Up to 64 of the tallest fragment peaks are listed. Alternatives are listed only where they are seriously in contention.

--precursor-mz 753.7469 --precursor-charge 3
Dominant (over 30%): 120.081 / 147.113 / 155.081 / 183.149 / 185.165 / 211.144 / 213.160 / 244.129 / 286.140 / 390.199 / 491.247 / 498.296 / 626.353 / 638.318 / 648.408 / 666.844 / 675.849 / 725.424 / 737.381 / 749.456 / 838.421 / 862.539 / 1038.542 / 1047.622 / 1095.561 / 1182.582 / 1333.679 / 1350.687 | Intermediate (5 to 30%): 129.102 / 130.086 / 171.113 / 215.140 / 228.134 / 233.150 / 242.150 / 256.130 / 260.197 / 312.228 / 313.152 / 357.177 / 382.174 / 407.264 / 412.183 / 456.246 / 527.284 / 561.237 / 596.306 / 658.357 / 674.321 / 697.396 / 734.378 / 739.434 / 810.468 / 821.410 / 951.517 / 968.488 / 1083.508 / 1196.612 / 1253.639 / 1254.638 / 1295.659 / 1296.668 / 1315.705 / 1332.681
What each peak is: 147.113 y1; 390.199 y3; 491.247 y4; 638.318 y5; 737.381 y6; 838.421 y7; 951.517 y8; 1038.542 y9; 1095.561 y10; 1196.612 y11; 1253.639 y12; 1350.687 y13; 675.849 y13++; 213.160 b2; 312.228 b3; 498.296 b5; 725.424 b8; 129.102 y1-H2O; 130.086 y1-NH3; 821.410 y7-NH3; 1332.681 y13-H2O; 1333.679 y13-NH3; 666.844 y13-H2O++; 185.165 a2; 155.081 PG internal; 171.113 VA internal; 215.140 LT internal; 228.134 VAG internal; 242.150 AGL internal; 256.130 PGT internal; 286.140 VAD internal; 313.152 PGTG internal; 357.177 ADVA internal; 120.081 immonium F; 1254.638 y12 isotope
Interpretation: LVVADVAGLAPGTGSLTVFTNEK
Assignment confidence: 0.99
Modified residues: none
Formula: C101H167N25O33
Monoisotopic mass: 2258.2158 Da
Mass error: +1.4 ppm
Share of listed intensity explained: 63%
Protein's organism: Solanum lycopersicum
Probable second peptide in the scan: SGVADMINTGPGNGGAITGALFLK (3+), giving 244.129 b3; 260.197 y2; 407.264 y3; 561.237 b6; 648.408 y6; 674.321 b7; 749.456 y7; 862.539 y8; 1047.622 y11

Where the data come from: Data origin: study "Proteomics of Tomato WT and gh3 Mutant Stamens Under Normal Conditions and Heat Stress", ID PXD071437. Biological source: Solanum lycopersicum. Recorded for this sample: strain: Micro-Tom; material: stamens from 10 mm floral buds. Digest: trypsin. MS/MS acquired on Q Exactive.